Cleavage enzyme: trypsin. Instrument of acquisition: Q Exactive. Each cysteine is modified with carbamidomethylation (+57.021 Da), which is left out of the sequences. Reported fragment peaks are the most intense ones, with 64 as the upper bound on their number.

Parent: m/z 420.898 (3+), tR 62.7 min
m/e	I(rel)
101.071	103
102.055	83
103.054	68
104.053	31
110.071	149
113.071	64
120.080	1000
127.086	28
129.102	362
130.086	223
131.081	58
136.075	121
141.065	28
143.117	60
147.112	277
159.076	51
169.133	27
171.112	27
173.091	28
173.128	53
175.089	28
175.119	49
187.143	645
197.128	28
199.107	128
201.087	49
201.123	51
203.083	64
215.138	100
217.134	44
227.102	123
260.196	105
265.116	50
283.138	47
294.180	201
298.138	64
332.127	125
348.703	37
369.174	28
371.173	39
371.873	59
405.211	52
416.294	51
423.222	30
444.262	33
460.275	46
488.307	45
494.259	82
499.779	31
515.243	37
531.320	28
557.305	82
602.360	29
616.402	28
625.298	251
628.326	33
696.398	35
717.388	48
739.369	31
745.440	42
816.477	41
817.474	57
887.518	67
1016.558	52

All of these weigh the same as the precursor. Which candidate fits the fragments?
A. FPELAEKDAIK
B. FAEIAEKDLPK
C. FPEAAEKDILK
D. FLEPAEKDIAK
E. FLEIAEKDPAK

C = FPEAAEKDILK.

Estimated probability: 0.99
Assigned peaks:
y(1) 147.112
y(2) 260.196
y(3) 2+ 187.143
y(4) 488.307
y(5) 616.402
y(6) 745.440
y(7) 816.477
y(8) 887.518
y(8) 2+ 444.262
y(9) 1016.558
y(10) 2+ 557.305
y(10) 3+ 371.873
y(1)-H2O 129.102
y(1)-NH3 130.086
y(9)-H2O 2+ 499.779
a(2) 217.134
int EA-CO 173.091
int PE-CO 199.107
int EA 201.087
int PE 227.102
int PEA 298.138
int PEAA 369.174
E immonium 102.055
F immonium 120.080